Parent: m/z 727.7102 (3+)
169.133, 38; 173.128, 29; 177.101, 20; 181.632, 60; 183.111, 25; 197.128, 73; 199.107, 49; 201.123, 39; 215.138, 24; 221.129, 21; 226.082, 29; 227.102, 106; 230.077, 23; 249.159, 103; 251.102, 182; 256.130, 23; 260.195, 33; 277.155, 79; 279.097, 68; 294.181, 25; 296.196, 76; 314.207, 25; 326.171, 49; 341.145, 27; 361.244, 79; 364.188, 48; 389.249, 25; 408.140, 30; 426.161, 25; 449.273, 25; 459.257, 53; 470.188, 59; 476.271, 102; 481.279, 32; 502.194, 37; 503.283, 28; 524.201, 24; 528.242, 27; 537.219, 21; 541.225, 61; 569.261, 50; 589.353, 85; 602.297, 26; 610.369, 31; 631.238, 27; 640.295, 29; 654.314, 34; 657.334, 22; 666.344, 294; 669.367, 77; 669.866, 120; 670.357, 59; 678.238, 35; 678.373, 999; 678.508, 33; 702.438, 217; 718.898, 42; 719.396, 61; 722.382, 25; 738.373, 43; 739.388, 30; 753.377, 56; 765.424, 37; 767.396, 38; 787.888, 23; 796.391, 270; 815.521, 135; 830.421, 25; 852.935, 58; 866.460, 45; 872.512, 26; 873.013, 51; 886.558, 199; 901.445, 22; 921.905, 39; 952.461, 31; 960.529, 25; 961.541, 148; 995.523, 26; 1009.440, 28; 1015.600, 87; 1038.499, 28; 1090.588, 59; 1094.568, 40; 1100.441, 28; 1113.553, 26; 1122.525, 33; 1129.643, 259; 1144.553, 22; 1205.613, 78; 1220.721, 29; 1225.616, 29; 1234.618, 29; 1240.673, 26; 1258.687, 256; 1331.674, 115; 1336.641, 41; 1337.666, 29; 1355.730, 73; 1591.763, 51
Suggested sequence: LSIYLPSAMDEPVVYNGK(cam)K
Certainty: moderate, 65%
Competing matches: LSIYLPSAMDEPVVYNGKK(cam) - very weak, 5%
Neutral mass: 2180.109 Da
Annotation, taking the likeliest candidate: 389.249 = y3+, 765.424 = y6+, 961.541 = y8+, 481.279 = y8++, 1090.588 = y9+, 1205.613 = y10+, 1336.641 = y11+, 1591.763 = y14+, 796.391 = y14++, 852.935 = y15++, 201.123 = b2+, 314.207 = b3+, 183.111 = b2-H2O+, 296.196 = b3-H2O+, 459.257 = b4-H2O+, 173.128 = a2+

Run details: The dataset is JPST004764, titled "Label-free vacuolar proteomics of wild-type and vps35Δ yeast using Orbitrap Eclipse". The sample analysed here came from Saccharomyces cerevisiae. Sample conditions: strain: BY4741; material: isolated vacuoles; genotype: vps35 deletion; time: stationary phase. The enzyme used for digestion was trypsin. Instrument: Orbitrap Eclipse (fragmentation by HCD).